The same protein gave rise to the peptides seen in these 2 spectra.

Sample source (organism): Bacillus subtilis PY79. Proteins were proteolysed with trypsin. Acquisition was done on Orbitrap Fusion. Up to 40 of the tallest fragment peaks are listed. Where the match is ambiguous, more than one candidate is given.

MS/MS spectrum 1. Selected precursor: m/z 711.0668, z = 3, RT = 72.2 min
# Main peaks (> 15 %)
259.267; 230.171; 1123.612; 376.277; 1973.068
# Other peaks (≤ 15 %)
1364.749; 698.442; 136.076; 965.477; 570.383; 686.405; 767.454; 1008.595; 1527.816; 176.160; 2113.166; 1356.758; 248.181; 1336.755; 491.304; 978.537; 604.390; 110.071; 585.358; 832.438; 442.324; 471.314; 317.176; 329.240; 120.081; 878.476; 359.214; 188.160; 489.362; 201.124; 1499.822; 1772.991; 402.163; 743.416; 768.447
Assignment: [TMT6plex]-EYK[TMT6plex]EDLQYLDK[TMT6plex]
Estimated probability: 0.99
Fragment matches: Y immonium at 136.076, whole tag at 230.171, b(1) at 359.214, y(1) at 376.277, y(2) at 491.304, y(3) at 604.390, y(4) at 767.454, b(10) 2+ at 878.476, b(5) at 1123.612, a(7) at 1336.755, b(7) at 1364.749, a(8) at 1499.822, b(8) at 1527.816, y(10) at 1772.991

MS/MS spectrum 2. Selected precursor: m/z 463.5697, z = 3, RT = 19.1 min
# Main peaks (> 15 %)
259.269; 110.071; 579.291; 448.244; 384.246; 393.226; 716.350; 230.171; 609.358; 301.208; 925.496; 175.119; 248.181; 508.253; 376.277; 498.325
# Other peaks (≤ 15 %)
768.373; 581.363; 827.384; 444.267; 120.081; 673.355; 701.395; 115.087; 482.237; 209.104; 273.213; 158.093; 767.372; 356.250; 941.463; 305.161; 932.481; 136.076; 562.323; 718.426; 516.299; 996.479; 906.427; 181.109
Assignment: [TMT6plex]-AM[Oxidation]PQHADAFR
Estimated probability: 0.99
Fragment matches: H immonium at 110.071, F immonium at 120.081, y(1)-NH3 at 158.093, y(1) at 175.119, int(HA-CO) at 181.109, int(HA) at 209.104, whole tag at 230.171, a(1) at 273.213, b(1) at 301.208, y(2)-NH3 at 305.161, b(2)-CH4SO at 384.246, y(3) at 393.226, b(2) at 448.244, y(4) at 508.253, y(5) at 579.291, b(4)-CH4SO at 609.358, b(4) at 673.355, y(6) at 716.350, y(7)-NH3 at 827.384, b(7)-CH4SO at 932.481, y(8) at 941.463, b(7) at 996.479

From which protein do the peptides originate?
Manganese-binding lipoprotein MntA (mntA, O34385).

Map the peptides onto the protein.
AMPQHADAFR (154-163), EYKEDLQYLDK (168-178).

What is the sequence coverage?
Covered: 21 of 306 residues = 7%.